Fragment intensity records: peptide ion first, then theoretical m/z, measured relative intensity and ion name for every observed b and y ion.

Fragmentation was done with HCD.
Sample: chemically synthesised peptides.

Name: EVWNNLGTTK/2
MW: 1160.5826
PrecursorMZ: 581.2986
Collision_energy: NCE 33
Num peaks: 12
147.11 17 y1
229.12 18 b2
248.16 22 y2
349.21 18 y3
406.23 61 y4
467.24 6 y8 2+
519.31 39 y5
529.24 2 b4
633.36 52 y6
747.40 100 y7
933.48 90 y8
1032.55 2 y9

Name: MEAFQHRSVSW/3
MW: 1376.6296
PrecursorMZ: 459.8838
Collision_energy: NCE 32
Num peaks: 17
205.10 100 y1
261.09 37 b2
292.13 54 y2
332.13 17 b3
386.20 10 y6 2+
450.23 6 y7 2+
450.71 7 b7 2+
494.23 9 b8 2+
523.76 24 y8 2+
543.76 3 b9 2+
559.28 22 y9 2+
587.28 6 b10 2+
623.80 25 y10 2+
634.33 34 y5
771.39 67 y6
899.45 34 y7
1046.52 11 y8

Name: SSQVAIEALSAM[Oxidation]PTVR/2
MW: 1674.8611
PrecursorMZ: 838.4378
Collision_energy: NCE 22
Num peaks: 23
175.12 8 y1
303.13 10 b3
402.20 17 b4
472.29 72 y4
473.24 31 b5
586.32 34 b6
619.32 44 y5
690.36 55 y6
715.36 20 b7
751.41 4 y14 2+
777.39 100 y7
786.40 41 b8
890.48 48 y8
899.48 47 b9
961.51 42 y9
986.52 24 b10
1057.55 7 b11
1090.56 68 y10
1203.64 31 y11
1204.59 40 b12
1274.68 27 y12
1373.75 6 y13
1501.76 3 b15

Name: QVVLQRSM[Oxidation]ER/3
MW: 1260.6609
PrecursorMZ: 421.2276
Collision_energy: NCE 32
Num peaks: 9
175.12 21 y1
228.13 5 b2
304.16 4 y2
347.67 9 y5 2+
411.70 52 y6 2+
468.24 100 y7 2+
517.77 82 y8 2+
538.23 5 y4
567.31 11 y9 2+

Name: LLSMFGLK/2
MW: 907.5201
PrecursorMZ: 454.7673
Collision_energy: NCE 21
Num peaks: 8
227.18 31 b2
314.21 2 b3
317.22 1 y3
398.23 1 y7 2+
464.29 2 y4
595.33 4 y5
682.36 100 y6
795.44 15 y7

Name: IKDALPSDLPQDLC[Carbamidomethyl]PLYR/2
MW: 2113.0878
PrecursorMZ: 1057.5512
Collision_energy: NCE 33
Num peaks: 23
175.12 12 y1
242.19 13 b2
338.18 2 y2
357.21 24 b3
428.25 66 b4
541.33 40 b5
548.32 23 y4
581.29 3 y9 2+
708.35 13 y5
787.39 9 y13 2+
821.43 40 y6
840.45 13 b8
843.93 2 y14 2+
936.46 7 y7
953.53 12 b9
1001.01 2 y17 2+
1064.52 2 y8
1161.57 74 y9
1274.66 40 y10
1389.68 5 y11
1476.72 7 y12
1573.77 100 y13
1686.85 2 y14

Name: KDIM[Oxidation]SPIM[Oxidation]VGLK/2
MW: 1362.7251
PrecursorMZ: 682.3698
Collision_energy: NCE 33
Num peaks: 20
147.11 100 y1
244.13 69 b2
260.20 31 y2
317.22 91 y3
357.21 52 b3
416.29 52 y4
474.73 33 b8 2+
504.25 26 b4
524.26 22 b9 2+
563.32 35 y5
591.28 22 b5
688.33 7 b6
773.46 96 y7
801.42 43 b7
948.45 28 b8
1007.53 44 y9
1104.54 24 b10
1120.61 11 y10
1217.63 22 b11
1235.64 24 y11

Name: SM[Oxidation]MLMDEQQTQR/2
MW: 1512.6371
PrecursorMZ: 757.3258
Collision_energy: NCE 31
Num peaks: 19
175.12 21 y1
235.07 69 b2
303.18 15 y2
366.12 55 b3
404.23 32 y3
479.20 14 b4
518.23 2 y8 2+
532.28 25 y4
610.24 5 b5
640.29 3 y10 2+
660.34 33 y5
789.38 39 y6
854.31 2 b7
904.41 100 y7
982.37 1 b8
1035.45 62 y8
1110.43 1 b9
1148.54 29 y9
1279.58 31 y10

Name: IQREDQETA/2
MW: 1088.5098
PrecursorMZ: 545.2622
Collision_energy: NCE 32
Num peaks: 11
191.10 56 y2
242.15 13 b2
385.69 13 b6 2+
398.25 10 b3
450.21 11 b7 2+
500.74 9 b8 2+
642.32 53 b5
770.38 54 b6
848.37 12 y7
899.42 100 b7
976.43 10 y8

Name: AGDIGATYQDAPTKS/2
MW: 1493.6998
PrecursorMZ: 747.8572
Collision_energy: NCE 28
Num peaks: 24
129.07 5 b2
234.14 12 y2
244.09 89 b3
335.19 4 y3
357.18 15 b4
414.20 15 b5
432.25 63 y4
485.24 16 b6
503.28 21 y5
541.26 2 y10 2+
586.28 8 b7
618.31 12 y6
626.31 8 y12 2+
746.37 14 y7
749.35 4 b8
877.41 2 b9
909.43 29 y8
992.43 6 b10
1010.48 44 y9
1063.47 8 b11
1081.52 24 y10
1138.54 100 y11
1251.62 4 y12
1261.57 2 b13

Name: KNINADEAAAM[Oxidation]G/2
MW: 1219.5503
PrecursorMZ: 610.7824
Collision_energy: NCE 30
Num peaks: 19
223.07 100 y2
243.15 2 b2
294.11 35 y3
356.23 9 b3
365.15 10 y4
393.19 4 b7 2+
428.71 26 b8 2+
436.19 4 y5
464.23 41 b9 2+
470.27 2 b4
499.75 13 b10 2+
541.31 8 b5
565.23 2 y6
573.27 3 b11 2+
656.34 10 b6
785.38 14 b7
856.42 39 b8
927.45 60 b9
998.49 80 b10

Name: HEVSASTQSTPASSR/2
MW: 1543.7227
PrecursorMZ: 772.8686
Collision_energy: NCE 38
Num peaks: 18
175.12 9 y1
262.15 3 y2
267.11 100 b2
366.18 18 b3
420.22 2 y4
453.21 6 b4
517.27 22 y5
524.25 5 b5
611.28 3 b6
618.32 7 y6
705.35 12 y7
833.41 9 y8
934.46 14 y9
1021.49 26 y10
1092.53 16 y11
1179.56 44 y12
1278.63 53 y13
1407.67 17 y14